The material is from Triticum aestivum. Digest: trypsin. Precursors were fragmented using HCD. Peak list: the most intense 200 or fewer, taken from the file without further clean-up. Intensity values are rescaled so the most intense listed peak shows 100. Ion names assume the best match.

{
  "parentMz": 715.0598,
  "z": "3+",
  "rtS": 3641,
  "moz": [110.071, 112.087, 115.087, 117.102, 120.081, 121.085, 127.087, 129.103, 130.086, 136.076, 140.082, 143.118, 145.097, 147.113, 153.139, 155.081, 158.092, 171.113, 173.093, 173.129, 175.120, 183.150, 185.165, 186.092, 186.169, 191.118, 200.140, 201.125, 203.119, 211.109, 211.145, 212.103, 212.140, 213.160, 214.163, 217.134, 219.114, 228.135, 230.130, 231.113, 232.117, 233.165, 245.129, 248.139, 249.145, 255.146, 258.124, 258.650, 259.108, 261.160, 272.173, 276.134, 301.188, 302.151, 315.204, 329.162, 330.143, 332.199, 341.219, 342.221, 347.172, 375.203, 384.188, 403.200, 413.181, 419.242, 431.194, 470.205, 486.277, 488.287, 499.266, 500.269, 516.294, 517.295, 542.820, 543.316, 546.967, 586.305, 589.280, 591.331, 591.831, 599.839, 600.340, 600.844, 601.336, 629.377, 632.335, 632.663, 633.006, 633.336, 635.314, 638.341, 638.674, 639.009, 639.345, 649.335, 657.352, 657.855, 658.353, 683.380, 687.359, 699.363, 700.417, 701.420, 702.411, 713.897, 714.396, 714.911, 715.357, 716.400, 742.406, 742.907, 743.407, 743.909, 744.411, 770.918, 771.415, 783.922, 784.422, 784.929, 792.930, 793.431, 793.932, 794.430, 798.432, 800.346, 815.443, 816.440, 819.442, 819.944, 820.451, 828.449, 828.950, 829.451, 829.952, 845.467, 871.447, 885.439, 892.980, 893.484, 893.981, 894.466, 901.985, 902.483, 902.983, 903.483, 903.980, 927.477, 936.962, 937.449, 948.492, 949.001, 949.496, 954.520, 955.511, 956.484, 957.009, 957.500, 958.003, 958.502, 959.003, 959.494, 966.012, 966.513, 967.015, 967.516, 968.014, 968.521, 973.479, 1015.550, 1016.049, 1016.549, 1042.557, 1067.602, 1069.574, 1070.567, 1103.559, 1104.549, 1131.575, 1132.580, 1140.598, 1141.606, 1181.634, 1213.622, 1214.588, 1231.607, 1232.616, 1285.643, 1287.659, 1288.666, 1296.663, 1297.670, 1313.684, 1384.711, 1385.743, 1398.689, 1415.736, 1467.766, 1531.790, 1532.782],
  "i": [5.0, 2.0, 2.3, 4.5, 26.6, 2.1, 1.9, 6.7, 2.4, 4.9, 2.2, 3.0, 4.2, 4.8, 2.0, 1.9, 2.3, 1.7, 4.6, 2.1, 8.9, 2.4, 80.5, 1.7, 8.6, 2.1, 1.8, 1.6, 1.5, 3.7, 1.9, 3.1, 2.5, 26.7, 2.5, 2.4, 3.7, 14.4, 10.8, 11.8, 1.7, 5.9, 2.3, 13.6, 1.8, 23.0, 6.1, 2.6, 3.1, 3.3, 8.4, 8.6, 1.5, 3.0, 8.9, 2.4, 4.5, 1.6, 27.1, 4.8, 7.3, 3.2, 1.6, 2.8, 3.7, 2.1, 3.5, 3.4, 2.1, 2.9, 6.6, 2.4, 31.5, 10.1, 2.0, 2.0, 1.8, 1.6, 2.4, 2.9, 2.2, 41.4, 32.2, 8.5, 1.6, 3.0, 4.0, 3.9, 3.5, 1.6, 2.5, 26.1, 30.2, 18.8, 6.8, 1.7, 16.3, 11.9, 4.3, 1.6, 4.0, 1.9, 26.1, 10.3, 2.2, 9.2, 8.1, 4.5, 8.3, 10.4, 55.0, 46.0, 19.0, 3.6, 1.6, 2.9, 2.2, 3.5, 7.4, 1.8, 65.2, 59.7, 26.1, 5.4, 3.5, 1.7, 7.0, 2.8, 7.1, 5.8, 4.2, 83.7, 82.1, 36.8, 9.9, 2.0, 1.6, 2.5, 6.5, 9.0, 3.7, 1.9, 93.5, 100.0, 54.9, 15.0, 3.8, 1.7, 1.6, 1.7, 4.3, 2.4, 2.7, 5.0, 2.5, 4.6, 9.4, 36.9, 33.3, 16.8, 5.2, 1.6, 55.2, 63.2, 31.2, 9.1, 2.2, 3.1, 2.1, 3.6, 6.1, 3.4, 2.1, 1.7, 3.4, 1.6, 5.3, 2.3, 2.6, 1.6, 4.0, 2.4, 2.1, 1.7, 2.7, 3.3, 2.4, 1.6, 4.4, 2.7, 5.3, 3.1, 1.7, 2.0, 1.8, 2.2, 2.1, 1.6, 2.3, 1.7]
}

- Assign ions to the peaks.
  175.120: y(1)
272.173: y(2)
419.242: y(3)
516.294: y(4)
258.650: y(4)(2+)
629.377: y(5)
700.417: y(6)
815.443: y(7)
486.277: y(8)(2+)
542.820: y(9)(2+)
599.839: y(10)(2+)
657.352: y(11)(2+)
742.406: y(13)(2+)
792.930: y(14)(2+)
828.449: y(15)(2+)
901.985: y(16)(2+)
966.012: y(17)(2+)
1015.550: y(18)(2+)
213.160: b(2)
341.219: b(3)
488.287: b(4)
158.092: y(1)-NH3
255.146: y(2)-NH3
499.266: y(4)-NH3
954.520: y(8)-NH3
1067.602: y(9)-NH3
591.331: y(10)-NH3(2+)
1296.663: y(11)-NH3
783.922: y(14)-H2O(2+)
784.422: y(14)-NH3(2+)
819.442: y(15)-H2O(2+)
892.980: y(16)-H2O(2+)
957.009: y(17)-H2O(2+)
957.500: y(17)-NH3(2+)
185.165: a(2)
143.118: internal GI-CO
145.097: internal AT-CO
155.081: internal AT-H2O
171.113: internal GI
173.093: internal AT
183.150: internal IP-CO
191.118: internal FA-CO
200.140: internal VQ-CO
211.145: internal IP
217.134: internal PF-CO
219.114: internal FA
228.135: internal VQ
245.129: internal PF
248.139: internal QF-CO
276.134: internal QF
347.172: internal QFA
375.203: internal VQF
112.087: immonium R-NH3
120.081: immonium F
121.085: immonium F 13C
186.169: a(2) 13C
214.163: b(2) 13C
249.145: internal QF-CO 13C
342.221: b(3) 13C
500.269: y(4)-NH3 13C
517.295: y(4) 13C
591.831: y(10)-NH3(2+) 13C
600.340: y(10)(2+) 13C
600.844: y(10)(2+) 13C2
657.855: y(11)(2+) 13C
658.353: y(11)(2+) 13C2
701.420: y(6) 13C
742.907: y(13)(2+) 13C
743.407: y(13)(2+) 13C2
743.909: y(13)(2+) 13C3
784.929: y(14)-NH3(2+) 13C
793.431: y(14)(2+) 13C
793.932: y(14)(2+) 13C2
794.430: y(14)(2+) 13C3
816.440: y(7) 13C
819.944: y(15)-H2O(2+) 13C
820.451: y(15)-H2O(2+) 13C2
828.950: y(15)(2+) 13C
829.451: y(15)(2+) 13C2
829.952: y(15)(2+) 13C3
893.484: y(16)-H2O(2+) 13C
893.981: y(16)-H2O(2+) 13C2
902.483: y(16)(2+) 13C
902.983: y(16)(2+) 13C2
903.483: y(16)(2+) 13C3
958.003: y(17)-NH3(2+) 13C
958.502: y(17)-NH3(2+) 13C2
959.003: y(17)-NH3(2+) 13C3
966.513: y(17)(2+) 13C
967.015: y(17)(2+) 13C2
967.516: y(17)(2+) 13C3
1016.049: y(18)(2+) 13C
1016.549: y(18)(2+) 13C2
1297.670: y(11)-NH3 13C

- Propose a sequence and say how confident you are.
  1. LVQFATGIDNIRDAIPFPR	confident

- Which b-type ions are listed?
  b2, b3 and b4.

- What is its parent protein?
  asparagine--tRNA ligase (LOC123044818, A0A3B6C4Q0), residues 511 to 529 (not unique: other genes encoding it, 4).

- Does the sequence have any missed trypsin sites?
  The chain stayed uncut after R12, which makes 1.